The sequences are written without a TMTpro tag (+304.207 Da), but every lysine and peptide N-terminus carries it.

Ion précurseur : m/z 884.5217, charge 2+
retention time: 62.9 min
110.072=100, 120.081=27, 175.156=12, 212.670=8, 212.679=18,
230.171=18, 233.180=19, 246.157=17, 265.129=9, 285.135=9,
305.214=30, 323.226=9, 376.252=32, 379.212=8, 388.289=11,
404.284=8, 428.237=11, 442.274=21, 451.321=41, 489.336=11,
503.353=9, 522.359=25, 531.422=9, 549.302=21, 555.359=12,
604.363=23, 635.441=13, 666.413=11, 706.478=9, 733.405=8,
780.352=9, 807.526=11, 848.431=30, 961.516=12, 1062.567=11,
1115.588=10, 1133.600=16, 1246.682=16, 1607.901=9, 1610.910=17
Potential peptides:
1) AIDEDLTALAK (prob. 99%)
Modified residues: only the fixed ones
Elemental formula: C66[13C]14H136N14[15N]4O25
Precursor error: +0.8 ppm
Intensity explained: 43%
Protein match: non-specific serine/threonine protein kinase (Tnik, B2RQ80)
Precursor neutral mass: 1767.029 Da
Marked peaks: y1 = 451.32 | y2 = 522.36 | y3 = 635.44 | y4 = 706.48 | y5 = 807.53 | b1 = 376.25 | b2 = 489.34 | b3 = 604.36 | b4 = 733.41 | b5 = 848.43 | b6 = 961.52 | b7 = 1062.57 | b8 = 1133.60 | b9 = 1246.68 | b8-H2O = 1115.59 | cleaved tag = 305.21

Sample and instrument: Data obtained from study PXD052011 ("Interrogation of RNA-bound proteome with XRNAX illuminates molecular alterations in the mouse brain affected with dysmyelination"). The biological material was derived from Mus musculus. The sample: material: whole brain. Protease used: trypsin. Instrument = Q Exactive HF-X; fragmentation = HCD.